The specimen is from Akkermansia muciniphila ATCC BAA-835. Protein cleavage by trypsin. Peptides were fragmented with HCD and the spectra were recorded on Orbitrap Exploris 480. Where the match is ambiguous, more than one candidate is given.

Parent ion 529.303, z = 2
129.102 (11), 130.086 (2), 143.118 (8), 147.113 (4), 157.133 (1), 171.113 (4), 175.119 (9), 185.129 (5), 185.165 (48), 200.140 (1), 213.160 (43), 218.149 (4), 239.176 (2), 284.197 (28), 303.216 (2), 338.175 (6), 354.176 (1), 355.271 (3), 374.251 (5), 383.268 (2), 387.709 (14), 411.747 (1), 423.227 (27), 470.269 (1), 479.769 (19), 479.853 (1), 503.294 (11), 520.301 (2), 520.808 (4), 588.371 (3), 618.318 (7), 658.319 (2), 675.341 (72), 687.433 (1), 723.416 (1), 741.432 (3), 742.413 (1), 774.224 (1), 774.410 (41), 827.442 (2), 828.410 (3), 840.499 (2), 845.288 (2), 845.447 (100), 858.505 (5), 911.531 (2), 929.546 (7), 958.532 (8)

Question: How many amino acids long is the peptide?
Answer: Residue count: 10.

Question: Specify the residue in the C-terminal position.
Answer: The residue is arginine (R).

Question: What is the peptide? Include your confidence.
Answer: VLAVGDEAKR (prob. 0.99)

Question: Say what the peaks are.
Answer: int. AV-CO = 143.12 | int. LA-CO = 157.13 | int. AV = 171.11 | y1 = 175.12 | int. LA = 185.13 | a2 = 185.17 | int. AK = 200.14 | b2 = 213.16 | b3 = 284.20 | y2 = 303.22 | y6²⁺ = 338.18 | a4 = 355.27 | y3 = 374.25 | b4 = 383.27 | y7²⁺ = 387.71 | y8²⁺ = 423.23 | y9²⁺ = 479.77 | y4 = 503.29 | precursor-H2O²⁺ = 520.30 | y5 = 618.32 | y6-NH3 = 658.32 | y6 = 675.34 | y7 = 774.41 | y8-H2O = 827.44 | y8 = 845.45 | y9 = 958.53